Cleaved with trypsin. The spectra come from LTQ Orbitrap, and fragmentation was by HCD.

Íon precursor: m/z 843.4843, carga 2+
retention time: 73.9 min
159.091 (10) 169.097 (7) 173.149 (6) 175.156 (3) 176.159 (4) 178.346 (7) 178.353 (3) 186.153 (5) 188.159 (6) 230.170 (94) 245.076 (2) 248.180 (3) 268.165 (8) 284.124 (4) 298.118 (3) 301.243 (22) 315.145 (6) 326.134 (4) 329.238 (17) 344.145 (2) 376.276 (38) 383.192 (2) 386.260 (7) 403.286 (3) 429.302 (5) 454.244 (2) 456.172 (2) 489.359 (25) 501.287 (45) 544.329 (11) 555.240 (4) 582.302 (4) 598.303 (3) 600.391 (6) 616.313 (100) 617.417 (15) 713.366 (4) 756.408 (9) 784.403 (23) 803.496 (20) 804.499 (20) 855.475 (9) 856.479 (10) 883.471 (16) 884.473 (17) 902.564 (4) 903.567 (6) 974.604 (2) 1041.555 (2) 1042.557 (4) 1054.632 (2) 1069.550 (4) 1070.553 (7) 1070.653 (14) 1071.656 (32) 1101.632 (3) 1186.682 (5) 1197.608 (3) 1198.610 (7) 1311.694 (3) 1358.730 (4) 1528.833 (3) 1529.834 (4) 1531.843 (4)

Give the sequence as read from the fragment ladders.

The uncharged mass of the precursor at m/z 843.4843 (2+) is 1684.954 Da.

y series from the C-terminal end, starting value H2O + H+ (19.018):
y1 376.276: +357.258 = K(+229.16)
y2 489.359: +113.083 = L/I
y3 617.417: +128.058 = Q
y4 803.496: +186.079 = W
y5 902.564: +99.068 = V
y7 1070.653: +168.089 = a gap that may be A + P (this step gives no order)
The whole peptide (MH+) lies 615.31 above the last y ion, matching an open gap

We read the b series from the N-terminus, starting from a proton (1.007):
b1 329.238: +328.231 = V with the terminal +229.16
b2 386.260: +57.022 = G
b3 501.287: +115.027 = D
b4 616.313: +115.026 = D
b5 713.366: +97.053 = P
b6 784.403: +71.037 = A
b7 883.471: +99.068 = V
b8 1069.550: +186.079 = W
b9 1197.608: +128.058 = Q
The whole peptide (MH+ - H2O) lies 470.34 above the last b ion, matching a gap that may be K(+229.16) + L/I (this step gives no order)

The peptide comes out as (+229.16)-VGDDPAVWQLK(+229.16), calculated mass 1684.955 Da. The steps do not tell L from I, so the letters chosen there are not shown by the ladders.

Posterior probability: 99%
What each peak is: 159.091 immonium W, 169.097 int. PA, 230.170 cleaved tag, 268.165 int. PAV, 284.124 int. DPA, 301.243 a1, 315.145 int. WQ, 329.238 b1, 376.276 y1, 383.192 int. DPAV, 386.260 b2, 454.244 int. PAVW, 489.359 y2, 501.287 b3, 582.302 int. PAVWQ, 598.303 b4-18, 600.391 y3-17, 616.313 b4, 617.417 y3, 713.366 b5, 756.408 a6, 784.403 b6, 803.496 y4, 804.499 y4 M+1, 855.475 a7, 856.479 a7 M+1, 883.471 b7, 884.473 b7 M+1, 902.564 y5, 1041.555 a8, 1069.550 b8, 1070.653 y7, 1197.608 b9